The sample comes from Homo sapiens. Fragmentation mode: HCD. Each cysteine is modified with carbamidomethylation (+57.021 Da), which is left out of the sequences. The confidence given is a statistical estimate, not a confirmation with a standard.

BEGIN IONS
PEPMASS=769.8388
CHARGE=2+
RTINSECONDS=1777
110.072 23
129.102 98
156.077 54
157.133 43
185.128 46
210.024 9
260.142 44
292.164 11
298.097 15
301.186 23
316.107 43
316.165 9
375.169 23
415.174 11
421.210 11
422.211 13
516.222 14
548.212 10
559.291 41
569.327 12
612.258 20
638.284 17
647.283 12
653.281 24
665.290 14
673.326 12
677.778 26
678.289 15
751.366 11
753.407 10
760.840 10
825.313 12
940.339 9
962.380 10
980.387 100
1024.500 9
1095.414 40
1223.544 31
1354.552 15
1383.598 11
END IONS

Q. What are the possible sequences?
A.
- AIMKDPDDHTVCH: 99%

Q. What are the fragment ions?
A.
156.077 y1
316.107 y2
415.174 y3
516.222 y4
653.281 y5
980.387 y8
1095.414 y9
548.212 y9 2+
612.258 y10 2+
1354.552 y11
677.778 y11 2+
185.128 b2
316.165 b3
559.291 b5
1383.598 b12
298.097 y2-H2O
962.380 y8-H2O
157.133 a2
760.840 p-H2O 2+
260.142 int MK
375.169 int MKD
665.290 int PDDHTV
110.072 imm(H)

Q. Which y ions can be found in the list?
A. y1, y2, y3, y4, y5, y8, y9, y10 and y11.

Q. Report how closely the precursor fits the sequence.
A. The theoretical m/z is 769.8400, which gives an error of -1.5 ppm.

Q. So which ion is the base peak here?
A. m/z 980.387 is due to y8, that is, the last 8 residues (PDDHTVCH), charge 1+.

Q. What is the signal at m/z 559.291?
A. You are looking at b5 at m/z 559.291, which corresponds to the first 5 residues (AIMKD), charge 1+.